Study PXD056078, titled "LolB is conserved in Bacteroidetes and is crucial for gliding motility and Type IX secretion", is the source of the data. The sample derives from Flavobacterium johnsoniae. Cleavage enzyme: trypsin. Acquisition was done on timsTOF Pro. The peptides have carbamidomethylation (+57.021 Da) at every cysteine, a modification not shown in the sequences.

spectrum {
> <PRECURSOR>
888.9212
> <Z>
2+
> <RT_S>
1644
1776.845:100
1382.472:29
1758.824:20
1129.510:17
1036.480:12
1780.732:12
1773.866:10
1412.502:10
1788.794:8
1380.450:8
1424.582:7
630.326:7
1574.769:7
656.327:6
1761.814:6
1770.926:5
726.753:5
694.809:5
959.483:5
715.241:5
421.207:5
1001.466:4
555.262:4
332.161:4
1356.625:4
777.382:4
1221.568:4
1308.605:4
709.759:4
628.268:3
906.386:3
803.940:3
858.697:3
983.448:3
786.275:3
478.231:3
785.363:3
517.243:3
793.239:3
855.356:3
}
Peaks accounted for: b3-H2O 332.16; b4 421.21; b5 478.23; b6-H2O 517.24; b7-H2O 630.33; y6 656.33; b8 777.38; y7 785.36; y9-NH3 983.45; y10 1129.51; y13 1356.63; parent 1776.85
Proposed sequence: TTFAGGIENTETSASYK (90%)
Modified residues: none
Intensity explained: 45%
Bond coverage: 6 of 16
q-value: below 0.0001
Protein match: SusC-like TonB-dependent receptor (Fjoh_4255, A5FC08)
Stretches of unproven order: T1-A4, G6-I7, N9-T10, T12-K17